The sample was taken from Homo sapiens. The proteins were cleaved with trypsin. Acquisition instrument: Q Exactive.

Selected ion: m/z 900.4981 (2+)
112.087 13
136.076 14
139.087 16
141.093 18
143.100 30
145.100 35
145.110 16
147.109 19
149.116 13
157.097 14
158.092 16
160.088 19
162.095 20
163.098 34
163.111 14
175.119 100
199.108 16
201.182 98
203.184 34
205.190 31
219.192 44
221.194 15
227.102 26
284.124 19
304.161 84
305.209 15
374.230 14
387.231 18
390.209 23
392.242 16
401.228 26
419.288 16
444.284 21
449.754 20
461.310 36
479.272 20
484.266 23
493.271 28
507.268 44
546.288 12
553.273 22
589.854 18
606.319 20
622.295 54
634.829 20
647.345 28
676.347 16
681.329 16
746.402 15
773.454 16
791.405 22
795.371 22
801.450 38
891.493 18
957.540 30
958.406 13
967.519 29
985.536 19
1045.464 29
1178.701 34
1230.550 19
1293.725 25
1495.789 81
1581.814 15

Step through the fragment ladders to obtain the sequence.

Precursor at m/z 900.4981 and 2+, hence neutral mass 1798.982 Da.

The y series is read from the C-terminus and starts from water plus a proton (19.018):
y1 175.119: +156.101 = R
y2 304.161: +129.042 = E
y4 546.288: +242.127 = a gap that may be E + L/I (this step gives no order)
y6 746.402: +200.114 = a gap that may be L/I + S, or T + V (this step gives no order)
y7 1178.701: +432.299 = K(+304.21)
y8 1293.725: +115.024 = D
From: last y ion; to: whole peptide (MH+); difference: 506.26 = a gap that may be A + M, or D + S, after taking off the terminal +304.21 (this step gives no order)

The b ions, taken from the N-terminus, build up from a proton (1.007):
b1 392.242: +391.235 = S with the terminal +304.21
b2 507.268: +115.026 = D
b3 622.295: +115.027 = D

These steps get as far as (+304.21)-SDDK(+304.21)[200.114 Da][242.127 Da]ER, leaving the gaps open.

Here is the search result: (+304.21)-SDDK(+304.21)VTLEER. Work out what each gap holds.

200.114 Da is VT, whose residues add up to 200.116.
242.127 Da is LE, whose residues add up to 242.127.
The whole peptide comes to 1798.989 Da, against 1798.982 measured.

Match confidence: 99%
Fragment ions:
y1: 175.119
y2: 304.161
b3: 622.295
b2: 507.268
y7: 1178.701
y8: 1293.725
a2: 479.272
prec-H2O++: 891.493
y7++: 589.854
b1: 392.242
y1-NH3: 158.092
y6: 746.402
cleaved tag: 305.209
imm. R-NH3: 112.087
y4: 546.288